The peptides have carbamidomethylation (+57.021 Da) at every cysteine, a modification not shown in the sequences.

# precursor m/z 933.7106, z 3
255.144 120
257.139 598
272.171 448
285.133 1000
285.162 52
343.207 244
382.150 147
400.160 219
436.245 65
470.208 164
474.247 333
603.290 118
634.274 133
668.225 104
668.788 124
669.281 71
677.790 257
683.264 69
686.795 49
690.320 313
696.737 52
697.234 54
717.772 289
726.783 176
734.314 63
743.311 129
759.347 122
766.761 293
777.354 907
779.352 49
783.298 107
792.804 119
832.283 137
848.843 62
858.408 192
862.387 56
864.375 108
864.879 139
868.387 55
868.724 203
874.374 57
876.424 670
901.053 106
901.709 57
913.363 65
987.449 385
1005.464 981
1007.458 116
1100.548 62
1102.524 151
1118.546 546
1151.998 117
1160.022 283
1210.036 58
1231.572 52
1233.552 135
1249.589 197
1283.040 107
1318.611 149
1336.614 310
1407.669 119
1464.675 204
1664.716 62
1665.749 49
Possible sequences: {"HFDSTGRS[Phospho]S[Phospho]AEGASMIEVSSEMAPR": "50%", "HFDS[Phospho]T[Phospho]GRSSAEGASMIEVSSEMAPR": "25%", "HFDS[Phospho]TGRSS[Phospho]AEGASMIEVSSEMAPR": "10%", "HFDS[Phospho]TGRS[Phospho]SAEGASMIEVSSEMAPR": "5%"}
Interpreted peaks for the first candidate: y2-NH3 255.14, a2 257.14, y2 272.17, b2 285.13, y3 343.21, b3-H2O 382.15, b3 400.16, y4 474.25, y5 603.29, b11²⁺ 668.23, b13-H3PO4²⁺ 683.26, y6 690.32, b12²⁺ 696.74, b12²⁺ iso1 697.23, b14-H3PO4²⁺ 726.78, y7-H2O 759.35, b14-H2O²⁺ 766.76, y7 777.35, b15-H2O²⁺ 832.28, b16-H3PO4²⁺ 848.84, y8-H2O 858.41, y8 876.42, p-H3PO4³⁺ 901.05, b17-H3PO4²⁺ 913.36, y9-H2O 987.45, y9 1005.46, y10-H2O 1100.55, y10 1118.55, y11-H2O 1231.57, y11 1249.59, y12-H2O 1318.61, y12 1336.61, y13 1407.67, y14 1464.68

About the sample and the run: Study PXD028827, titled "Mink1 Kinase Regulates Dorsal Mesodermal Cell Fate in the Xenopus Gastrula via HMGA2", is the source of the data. The sample derives from Xenopus tropicalis. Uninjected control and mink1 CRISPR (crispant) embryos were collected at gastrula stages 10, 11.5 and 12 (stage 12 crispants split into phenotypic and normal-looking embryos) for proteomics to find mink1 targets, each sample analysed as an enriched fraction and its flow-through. Instrument | LTQ Orbitrap Elite.